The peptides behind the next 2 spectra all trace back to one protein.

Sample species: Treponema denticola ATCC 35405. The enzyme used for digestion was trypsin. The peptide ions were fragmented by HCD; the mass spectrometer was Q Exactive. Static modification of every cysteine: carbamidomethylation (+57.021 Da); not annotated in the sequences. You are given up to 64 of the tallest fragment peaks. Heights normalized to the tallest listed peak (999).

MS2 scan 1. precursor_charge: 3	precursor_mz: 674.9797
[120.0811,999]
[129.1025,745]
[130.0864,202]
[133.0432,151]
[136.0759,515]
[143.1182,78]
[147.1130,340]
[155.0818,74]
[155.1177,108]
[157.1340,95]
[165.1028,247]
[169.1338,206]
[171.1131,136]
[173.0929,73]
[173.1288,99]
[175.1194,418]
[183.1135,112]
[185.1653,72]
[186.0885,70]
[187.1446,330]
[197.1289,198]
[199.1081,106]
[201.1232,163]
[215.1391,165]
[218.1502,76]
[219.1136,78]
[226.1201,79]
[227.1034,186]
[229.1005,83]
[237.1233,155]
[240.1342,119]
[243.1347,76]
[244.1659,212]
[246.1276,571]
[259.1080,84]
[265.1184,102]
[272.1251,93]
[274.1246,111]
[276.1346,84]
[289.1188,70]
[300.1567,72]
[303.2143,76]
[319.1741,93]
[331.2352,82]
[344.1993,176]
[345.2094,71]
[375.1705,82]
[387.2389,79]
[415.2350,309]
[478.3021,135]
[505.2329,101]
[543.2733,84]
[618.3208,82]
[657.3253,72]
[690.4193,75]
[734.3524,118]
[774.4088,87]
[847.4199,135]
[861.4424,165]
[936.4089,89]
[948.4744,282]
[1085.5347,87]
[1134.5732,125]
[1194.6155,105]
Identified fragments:
y1	175.1194
y3	319.1741
y5	505.2329
y6	618.3208
y8	774.4088
y9	861.4424
y10	948.4744
y11	1085.5347
y11^2	543.2733
b2	274.1246
b3	375.1705
y15-18^2	734.3524
a1	133.0432
a2	246.1276
LGE internal	300.1567
Imm-Y	136.0759
Peptide matches:
- CLTYVDDAHSSGVLGESGR	99%

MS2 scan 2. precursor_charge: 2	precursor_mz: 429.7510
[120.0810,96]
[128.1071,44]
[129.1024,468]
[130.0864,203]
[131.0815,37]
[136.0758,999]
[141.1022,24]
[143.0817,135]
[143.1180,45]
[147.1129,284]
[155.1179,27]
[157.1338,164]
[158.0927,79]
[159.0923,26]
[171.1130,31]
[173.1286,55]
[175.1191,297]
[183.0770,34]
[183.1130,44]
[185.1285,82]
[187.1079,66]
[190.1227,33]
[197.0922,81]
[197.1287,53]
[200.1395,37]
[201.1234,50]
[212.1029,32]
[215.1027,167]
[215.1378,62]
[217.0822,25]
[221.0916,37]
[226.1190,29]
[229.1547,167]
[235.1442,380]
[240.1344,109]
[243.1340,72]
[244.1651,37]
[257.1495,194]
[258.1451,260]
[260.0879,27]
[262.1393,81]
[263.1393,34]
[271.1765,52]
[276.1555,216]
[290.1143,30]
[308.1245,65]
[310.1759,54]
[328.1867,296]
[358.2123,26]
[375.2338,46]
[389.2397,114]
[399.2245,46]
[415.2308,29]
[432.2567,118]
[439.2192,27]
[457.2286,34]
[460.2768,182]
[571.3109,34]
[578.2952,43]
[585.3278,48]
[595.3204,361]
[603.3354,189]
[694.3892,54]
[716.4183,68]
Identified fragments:
y1	147.1129
y2	276.1555
y3	389.2397
y4	460.2768
y5	603.3354
y6	716.4183
b2	143.0817
b4	399.2245
y1-18	129.1024
y1-17	130.0864
y2-18	258.1451
y5-18	585.3278
AIE(me)-18 internal	310.1759
AIE(me) internal	328.1867
E(me)AIE internal	457.2286
Peptide matches:
- AAIE(me)AIEK	90%

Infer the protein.
8-amino-7-oxononanoate synthase (TDE_2194, Q73KM3).

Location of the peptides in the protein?
AAIEAIEK (64-71), CLTYVDDAHSSGVLGESGR (204-222).

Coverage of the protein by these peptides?
The covered part amounts to 27 of 395 residues (7%).